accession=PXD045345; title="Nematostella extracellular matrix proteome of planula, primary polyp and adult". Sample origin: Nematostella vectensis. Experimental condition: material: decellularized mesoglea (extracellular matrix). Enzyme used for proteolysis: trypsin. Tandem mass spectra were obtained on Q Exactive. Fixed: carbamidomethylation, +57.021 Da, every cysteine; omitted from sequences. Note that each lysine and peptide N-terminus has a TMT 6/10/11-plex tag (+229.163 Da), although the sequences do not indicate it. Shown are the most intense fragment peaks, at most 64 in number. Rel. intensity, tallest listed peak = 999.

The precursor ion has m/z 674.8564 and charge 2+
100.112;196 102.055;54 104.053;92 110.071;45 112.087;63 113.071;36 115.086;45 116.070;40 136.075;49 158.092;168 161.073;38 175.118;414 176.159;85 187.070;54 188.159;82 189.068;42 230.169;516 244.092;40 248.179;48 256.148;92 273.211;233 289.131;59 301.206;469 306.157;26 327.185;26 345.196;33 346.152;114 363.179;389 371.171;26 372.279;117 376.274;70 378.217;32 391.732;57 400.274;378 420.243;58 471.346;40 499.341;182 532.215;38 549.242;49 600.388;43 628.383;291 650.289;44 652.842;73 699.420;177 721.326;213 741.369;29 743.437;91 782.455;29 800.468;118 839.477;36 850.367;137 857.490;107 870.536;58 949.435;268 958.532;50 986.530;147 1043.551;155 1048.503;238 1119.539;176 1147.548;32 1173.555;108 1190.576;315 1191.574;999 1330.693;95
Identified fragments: 230.169 -> intact tag, 301.206 -> b1, 175.118 -> y1, 363.179 -> y3, 400.274 -> b2, 628.383 -> b4, 949.435 -> y9, 1048.503 -> y10, 273.211 -> a1, 721.326 -> y7, 499.341 -> b3, 699.420 -> b5, 158.092 -> y1-NH3, 1043.551 -> b9, 986.530 -> b8, 850.367 -> y8, 800.468 -> b6, 372.279 -> a2, 346.152 -> y3-NH3, 857.490 -> b7, 104.053 -> imm M, 112.087 -> imm R-NH3, 289.131 -> y2-NH3, 102.055 -> imm E, 187.070 -> int(GE), 958.532 -> a8, 549.242 -> y5, 650.289 -> y6, 600.388 -> a4, 189.068 -> int(GM), 244.092 -> int(GEG), 471.346 -> a3, 161.073 -> int(GM-CO), 532.215 -> y5-NH3, 839.477 -> b7-H2O, 782.455 -> b6-H2O, 306.157 -> y2
Peptide call: AVVEATGEGMR
Reliability: 0.99
PTMs: only the fixed ones
Elemental formula: C53[13C]4H98N15[15N]O19S
Precursor mass error: -2.7 ppm
Bond coverage: 10 of 10
Precursor neutral mass: 1347.698 Da